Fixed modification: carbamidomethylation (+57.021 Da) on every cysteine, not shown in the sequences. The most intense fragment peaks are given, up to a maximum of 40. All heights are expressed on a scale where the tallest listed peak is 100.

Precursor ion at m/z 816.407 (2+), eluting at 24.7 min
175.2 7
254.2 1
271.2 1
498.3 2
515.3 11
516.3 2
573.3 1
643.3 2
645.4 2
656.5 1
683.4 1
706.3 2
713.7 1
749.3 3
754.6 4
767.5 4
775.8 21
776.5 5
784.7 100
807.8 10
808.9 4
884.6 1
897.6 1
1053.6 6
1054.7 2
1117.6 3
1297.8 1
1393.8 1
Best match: NREDGVKLM[Oxidation]GFGHR
Estimated probability: 0.90
PTMs: oxidation on M9
Formula: C68H110N24O21S
Monoisotopic mass: 1630.7998 Da
Share of listed intensity explained: 12%
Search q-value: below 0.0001
From protein: Citrate synthase (gltA, A0R417)
Species: Mycolicibacterium smegmatis
Measured neutral mass: 1630.799 Da
Stretches of unproven order: N1-R2, E3-D4, G5-M9, G10-H13
Fragment ions: 175.2 [y1] | 254.2 [b2-17] | 271.2 [b2] | 515.3 [b4] | 573.3 [y5] | 1117.6 [y10]

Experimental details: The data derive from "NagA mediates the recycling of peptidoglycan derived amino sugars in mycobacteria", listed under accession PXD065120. The sample is from Mycolicibacterium smegmatis. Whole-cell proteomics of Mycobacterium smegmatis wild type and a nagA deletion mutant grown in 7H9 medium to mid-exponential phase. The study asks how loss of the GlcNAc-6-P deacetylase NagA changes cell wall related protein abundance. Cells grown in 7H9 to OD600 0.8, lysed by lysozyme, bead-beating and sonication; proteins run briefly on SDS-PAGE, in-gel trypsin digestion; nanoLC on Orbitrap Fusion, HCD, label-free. Conditions of this sample: material: whole cells; medium: Middlebrook 7H9; time: mid-exponential phase (OD600 0.8); genotype: wild type. Enzyme used for proteolysis: trypsin. MS used: Orbitrap Fusion. Fragments were measured at unit resolution, so match them within 0.5 m/z.